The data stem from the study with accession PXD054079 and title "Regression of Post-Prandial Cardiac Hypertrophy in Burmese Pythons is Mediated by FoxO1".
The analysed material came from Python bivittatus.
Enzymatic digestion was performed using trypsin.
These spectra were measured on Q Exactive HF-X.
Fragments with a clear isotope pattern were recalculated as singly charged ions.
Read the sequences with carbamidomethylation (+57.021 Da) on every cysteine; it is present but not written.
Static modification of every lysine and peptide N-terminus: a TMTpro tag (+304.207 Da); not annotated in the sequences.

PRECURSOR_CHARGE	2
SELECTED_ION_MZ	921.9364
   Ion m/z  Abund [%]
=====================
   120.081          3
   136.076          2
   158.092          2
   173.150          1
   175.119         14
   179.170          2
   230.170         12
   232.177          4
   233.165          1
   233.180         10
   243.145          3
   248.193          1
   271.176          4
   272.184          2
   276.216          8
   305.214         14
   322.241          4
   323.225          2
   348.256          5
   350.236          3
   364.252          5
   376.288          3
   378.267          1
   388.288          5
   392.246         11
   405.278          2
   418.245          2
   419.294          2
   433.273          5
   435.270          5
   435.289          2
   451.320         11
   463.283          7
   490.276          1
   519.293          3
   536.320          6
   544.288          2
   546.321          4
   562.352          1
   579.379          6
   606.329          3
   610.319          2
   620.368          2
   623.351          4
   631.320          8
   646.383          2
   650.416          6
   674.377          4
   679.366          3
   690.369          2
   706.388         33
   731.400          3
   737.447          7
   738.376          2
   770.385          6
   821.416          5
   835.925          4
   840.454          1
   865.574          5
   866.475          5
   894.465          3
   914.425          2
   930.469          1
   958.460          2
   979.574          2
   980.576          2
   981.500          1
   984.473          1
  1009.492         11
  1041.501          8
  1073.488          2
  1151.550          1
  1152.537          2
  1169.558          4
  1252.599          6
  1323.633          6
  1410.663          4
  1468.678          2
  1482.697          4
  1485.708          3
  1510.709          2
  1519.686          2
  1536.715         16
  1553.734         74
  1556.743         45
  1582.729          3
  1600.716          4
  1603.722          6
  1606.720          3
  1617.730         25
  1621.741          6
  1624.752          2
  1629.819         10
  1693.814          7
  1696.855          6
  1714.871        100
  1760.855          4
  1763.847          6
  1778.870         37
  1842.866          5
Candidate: SAM[+15.9949]QGYDM[+15.9949]STFIR
Match confidence: fairly confident, 90%
Formula: C72[13C]7H124N18[15N]2O26S2 | Calculated monoisotopic mass: 1841.8613 Da | Measured neutral mass: 1841.858 Da | Order not fixed by the main ion series: G5-Y6, F11-I12
Annotation: [(175.12, "y1+"), (435.27, "y3+"), (536.32, "y4+"), (623.35, "y5+"), (770.39, "y6+"), (392.25, "b1+"), (463.28, "b2+"), (610.32, "b3+"), (738.38, "b4+"), (958.46, "b6+"), (1073.49, "b7+"), (158.09, "y1-NH3+"), (271.18, "y2-NH3+"), (418.25, "y3-NH3+"), (519.29, "y4-NH3+"), (606.33, "y5-NH3+"), (706.39, "y6-CH4SO+"), (821.42, "y7-CH4SO+"), (984.47, "y8-CH4SO+"), (1041.50, "y9-CH4SO+"), (1169.56, "y10-CH4SO+"), (546.32, "b3-CH4SO+"), (674.38, "b4-CH4SO+"), (731.40, "b5-CH4SO+"), (894.47, "b6-CH4SO+"), (1009.49, "b7-CH4SO+"), (364.25, "a1+"), (435.29, "a2+"), (930.47, "a6+"), (1842.87, "precursor+"), (120.08, "Imm-F"), (136.08, "Imm-Y"), (305.21, "cleaved tag")]